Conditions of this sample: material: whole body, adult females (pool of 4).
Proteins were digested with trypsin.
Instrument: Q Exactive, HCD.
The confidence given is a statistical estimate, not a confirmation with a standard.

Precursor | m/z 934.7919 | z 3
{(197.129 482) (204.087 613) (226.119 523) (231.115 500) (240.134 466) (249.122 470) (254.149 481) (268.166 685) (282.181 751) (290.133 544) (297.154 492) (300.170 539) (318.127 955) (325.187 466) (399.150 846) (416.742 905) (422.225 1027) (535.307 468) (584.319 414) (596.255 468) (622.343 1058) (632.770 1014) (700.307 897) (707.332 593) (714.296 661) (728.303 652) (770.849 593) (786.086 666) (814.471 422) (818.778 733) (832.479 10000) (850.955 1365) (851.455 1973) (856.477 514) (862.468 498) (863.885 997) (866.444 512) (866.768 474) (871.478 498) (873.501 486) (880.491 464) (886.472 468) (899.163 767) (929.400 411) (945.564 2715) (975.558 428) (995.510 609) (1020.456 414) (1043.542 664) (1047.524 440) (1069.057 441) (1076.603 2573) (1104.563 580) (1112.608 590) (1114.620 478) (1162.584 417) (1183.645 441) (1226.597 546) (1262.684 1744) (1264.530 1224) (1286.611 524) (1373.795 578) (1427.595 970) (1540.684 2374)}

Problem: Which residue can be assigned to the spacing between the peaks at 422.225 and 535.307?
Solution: The observed gap, 113.082, agrees with the residue mass of leucine or isoleucine (L/I), 113.084.

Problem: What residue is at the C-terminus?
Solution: K, lysine.

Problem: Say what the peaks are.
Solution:
b2-H2O: 231.115
b2: 249.122
WM-CO internal: 290.133
LW internal: 300.170
WM internal: 318.127
y8(2+): 416.742
y4: 422.225
y5: 535.307
y6: 622.343
b12(2+): 632.770
b7: 707.332
b13(2+): 714.296
b14(2+): 770.849
y8-H2O: 814.471
y8: 832.479
b15(2+): 863.885
b16(2+): 929.400
y9: 945.564
b10: 1020.456
y10: 1076.603
y11: 1262.684
b12: 1264.530
b13: 1427.595
b14: 1540.684

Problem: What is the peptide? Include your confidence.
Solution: FTADGSKPTDEDYLWMIPISISTSK
Probability correct: 99%
Could also be: n/a

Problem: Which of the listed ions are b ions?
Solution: b2, b7, b10, b12, b13, b14, b15 and b16.